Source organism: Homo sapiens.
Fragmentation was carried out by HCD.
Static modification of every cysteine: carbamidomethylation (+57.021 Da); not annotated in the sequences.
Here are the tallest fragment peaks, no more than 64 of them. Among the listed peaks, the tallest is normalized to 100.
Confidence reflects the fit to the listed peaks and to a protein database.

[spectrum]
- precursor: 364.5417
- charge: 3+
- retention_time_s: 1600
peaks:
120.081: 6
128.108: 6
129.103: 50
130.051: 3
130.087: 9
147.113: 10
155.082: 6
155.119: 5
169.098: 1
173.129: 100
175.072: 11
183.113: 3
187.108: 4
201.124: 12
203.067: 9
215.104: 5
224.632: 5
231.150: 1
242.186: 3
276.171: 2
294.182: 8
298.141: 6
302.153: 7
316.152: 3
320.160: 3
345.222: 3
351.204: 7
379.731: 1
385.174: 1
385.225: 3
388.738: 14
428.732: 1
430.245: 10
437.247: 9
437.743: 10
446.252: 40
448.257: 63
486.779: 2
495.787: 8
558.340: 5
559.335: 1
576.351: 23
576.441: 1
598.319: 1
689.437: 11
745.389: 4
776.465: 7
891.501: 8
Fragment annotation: {"120.08": "Imm-F", "129.10": "y1-H2O", "130.09": "y1-NH3", "147.11": "y1", "155.08": "PG internal", "173.13": "a2", "175.07": "DS-CO internal", "183.11": "b2-H2O", "187.11": "VD-CO internal", "201.12": "b2", "203.07": "DS internal", "215.10": "VD internal", "224.63": "y4++", "242.19": "LK internal", "276.17": "y2-H2O", "294.18": "y2", "298.14": "b3-H2O", "302.15": "PGF internal", "316.15": "b3", "345.22": "y6++", "351.20": "y3", "379.73": "y7-H2O++", "385.17": "b4-H2O", "388.74": "y7++", "430.25": "y4-H2O", "437.25": "y8-H2O++", "437.74": "y8-NH3++", "446.25": "y8++", "448.26": "y4", "486.78": "y9-H2O++", "495.79": "y9++", "576.35": "y5", "689.44": "y6", "776.47": "y7", "891.50": "y8"}
Rank 1: TVDSLKPGFK (high)
PTMs: none
Formula: C50H82N12O15
Calculated mass: 1090.6023 Da
Precursor error: +0.9 ppm
Intensity explained: 93%
Bond coverage: 9 of 9
Species: Homo sapiens
Residues the ladder does not order: none